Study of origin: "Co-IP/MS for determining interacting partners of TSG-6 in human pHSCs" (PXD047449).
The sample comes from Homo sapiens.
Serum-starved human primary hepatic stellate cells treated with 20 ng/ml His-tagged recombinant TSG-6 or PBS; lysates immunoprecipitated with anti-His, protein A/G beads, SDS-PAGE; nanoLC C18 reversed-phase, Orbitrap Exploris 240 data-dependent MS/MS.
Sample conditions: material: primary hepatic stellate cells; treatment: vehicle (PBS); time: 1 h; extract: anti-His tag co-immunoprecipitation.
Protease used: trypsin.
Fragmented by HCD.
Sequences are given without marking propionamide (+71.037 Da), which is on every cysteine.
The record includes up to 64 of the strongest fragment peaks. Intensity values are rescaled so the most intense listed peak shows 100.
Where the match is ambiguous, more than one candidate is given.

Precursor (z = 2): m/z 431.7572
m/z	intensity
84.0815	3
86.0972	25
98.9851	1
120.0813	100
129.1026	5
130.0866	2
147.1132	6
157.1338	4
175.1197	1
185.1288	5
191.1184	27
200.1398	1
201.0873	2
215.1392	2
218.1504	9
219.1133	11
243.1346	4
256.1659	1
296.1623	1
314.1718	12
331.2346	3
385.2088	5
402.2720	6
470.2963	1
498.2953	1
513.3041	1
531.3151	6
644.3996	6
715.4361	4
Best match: FALEALAK - 50%; or FAIEALAK - 50%
Neutral mass: 861.500 Da
Marked peaks, assuming the first:
84.0815	3	imm K-NH3
86.0972	25	imm L/I
98.9851	1	unknown
120.0813	100	imm F
129.1026	5	y1-H2O
130.0866	2	y1-NH3
147.1132	6	y1
157.1338	4	internal AL-CO
175.1197	1	unknown
185.1288	5	internal AL
191.1184	27	a2
200.1398	1	y2-H2O
201.0873	2	internal EA
215.1392	2	internal LE-CO
218.1504	9	y2
219.1133	11	b2
243.1346	4	internal LE
256.1659	1	internal ALA
296.1623	1	internal ALE-H2O
314.1718	12	internal ALE
331.2346	3	y3
385.2088	5	internal ALEA
402.2720	6	y4
470.2963	1	unknown
498.2953	1	unknown
513.3041	1	y5-H2O
531.3151	6	y5
644.3996	6	y6
715.4361	4	y7